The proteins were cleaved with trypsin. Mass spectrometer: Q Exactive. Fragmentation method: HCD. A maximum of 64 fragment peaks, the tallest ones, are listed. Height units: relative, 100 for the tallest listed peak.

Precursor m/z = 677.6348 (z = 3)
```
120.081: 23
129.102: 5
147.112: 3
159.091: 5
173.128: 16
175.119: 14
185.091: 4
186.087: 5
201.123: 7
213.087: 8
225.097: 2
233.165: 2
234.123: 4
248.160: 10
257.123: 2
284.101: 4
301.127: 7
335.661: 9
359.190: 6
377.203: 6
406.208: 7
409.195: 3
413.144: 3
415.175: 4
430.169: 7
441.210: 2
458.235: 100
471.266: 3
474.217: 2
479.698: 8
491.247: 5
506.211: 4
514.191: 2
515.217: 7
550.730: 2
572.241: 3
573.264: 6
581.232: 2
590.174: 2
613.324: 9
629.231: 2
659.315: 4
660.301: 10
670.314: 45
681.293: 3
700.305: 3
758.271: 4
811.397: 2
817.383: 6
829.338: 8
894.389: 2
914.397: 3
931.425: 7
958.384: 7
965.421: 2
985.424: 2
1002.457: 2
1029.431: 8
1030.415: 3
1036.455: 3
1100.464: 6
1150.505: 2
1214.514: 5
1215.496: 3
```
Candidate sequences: {"TVSHM[Oxidation]QEEAANFPDPADR": "99%"}
Chemical formula: C84H127N25O32S | Error: +1.3 ppm | Precursor neutral mass: 2029.883 Da | Order taken from the database: S3-M5, P15-D17
Annotation:
175.12 y1
458.24 y4
573.26 y5
670.31 y6
335.66 y6^2+
817.38 y7
409.20 y7^2+
931.43 y8
1002.46 y9
965.42 y17^2+
201.12 b2
572.24 b5
700.31 b6
829.34 b7
415.18 b7^2+
958.38 b8
479.70 b8^2+
1029.43 b9
515.22 b9^2+
1100.46 b10
550.73 b10^2+
1214.51 b11
681.29 b12^2+
441.21 y4-17
914.40 y8-17
985.42 y9-17
894.39 b8-64
506.21 b9-18^2+
1150.51 b11-64
173.13 a2
185.09 int(PD-28)
186.09 int(AN)
213.09 int(PD)
225.10 int(SH)
257.12 int(AAN)
120.08 imm F